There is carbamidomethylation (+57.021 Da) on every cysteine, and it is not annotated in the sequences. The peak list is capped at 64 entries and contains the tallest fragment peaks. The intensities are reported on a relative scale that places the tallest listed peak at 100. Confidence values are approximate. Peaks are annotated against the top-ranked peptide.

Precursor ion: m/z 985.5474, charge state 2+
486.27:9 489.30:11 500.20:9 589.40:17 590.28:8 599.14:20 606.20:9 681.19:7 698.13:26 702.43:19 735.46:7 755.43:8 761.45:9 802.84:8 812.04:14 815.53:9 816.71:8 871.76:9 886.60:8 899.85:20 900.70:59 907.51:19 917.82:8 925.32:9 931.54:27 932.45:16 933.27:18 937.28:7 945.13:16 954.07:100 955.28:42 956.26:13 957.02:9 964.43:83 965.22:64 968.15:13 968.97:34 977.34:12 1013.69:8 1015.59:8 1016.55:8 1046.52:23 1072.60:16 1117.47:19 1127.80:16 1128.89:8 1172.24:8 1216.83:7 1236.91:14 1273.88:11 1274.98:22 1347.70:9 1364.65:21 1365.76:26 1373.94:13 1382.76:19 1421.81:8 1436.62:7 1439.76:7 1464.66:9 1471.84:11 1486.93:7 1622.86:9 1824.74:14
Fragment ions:
| m/z | ion |
|---|---|
| 589.40 | y7 |
| 702.43 | y8 |
| 815.53 | y9 |
| 886.60 | y10 |
| 1015.59 | y11 |
| 755.43 | b8 |
| 1382.76 | y15-NH3 |
| 937.28 | b10-H2O |
| 590.28 | y7 isotope |
Shortlist: {"TSGPIDLASLEALLGATGGVK": "90%"}
Molecular formula: C86H148N22O30; Precursor mass error: +3.6 ppm; Species: Saccharomyces cerevisiae; Observed mass: 1969.080 Da; Residues the ladder does not order: T1-A8, S9-L10, G15-K21

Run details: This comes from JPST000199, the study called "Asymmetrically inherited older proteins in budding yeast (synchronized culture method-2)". This one is from Saccharomyces cerevisiae. Experimental condition: run type: fraction series; material: mother cells; time: one synchronized cell cycle from virgin G1 cells; fraction: 3. Proteins were digested with trypsin. For these measurements the instrument was LTQ Orbitrap. Fragment tolerance: 0.5 m/z.